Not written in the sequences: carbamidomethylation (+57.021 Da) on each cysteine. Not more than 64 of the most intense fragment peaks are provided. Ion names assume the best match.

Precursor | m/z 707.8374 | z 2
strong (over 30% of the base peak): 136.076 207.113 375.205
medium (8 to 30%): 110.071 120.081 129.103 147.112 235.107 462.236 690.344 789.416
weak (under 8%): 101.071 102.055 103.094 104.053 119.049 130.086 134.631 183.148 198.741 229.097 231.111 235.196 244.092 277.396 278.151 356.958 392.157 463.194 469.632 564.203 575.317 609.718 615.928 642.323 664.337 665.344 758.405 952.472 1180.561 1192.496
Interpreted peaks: 136.08 immonium Y, 375.21 y3, 207.11 a2, 129.10 y1-18, 789.42 y7, 462.24 y4, 690.34 y6, 235.11 b2, 147.11 y1, 952.47 y8, 575.32 y5, 130.09 y1-17, 392.16 int. NNY, 1180.56 y10, 278.15 y2, 104.05 immonium M, 463.19 b4
ID: YANNYVDLSPMK
ID confidence: high
Modified residues: none; Theoretical neutral mass: 1413.6599 Da; Error: +0.3 ppm; Matched intensity: 73%; Backbone bonds with an ion: 9 of 11; Observed mass: 1413.660 Da; Stretches of unproven order: Y1-A2

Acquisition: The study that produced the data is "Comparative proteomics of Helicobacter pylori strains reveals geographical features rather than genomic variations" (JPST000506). The sample: organism: Helicobacter pylori. Enzymatic digestion was performed using trypsin.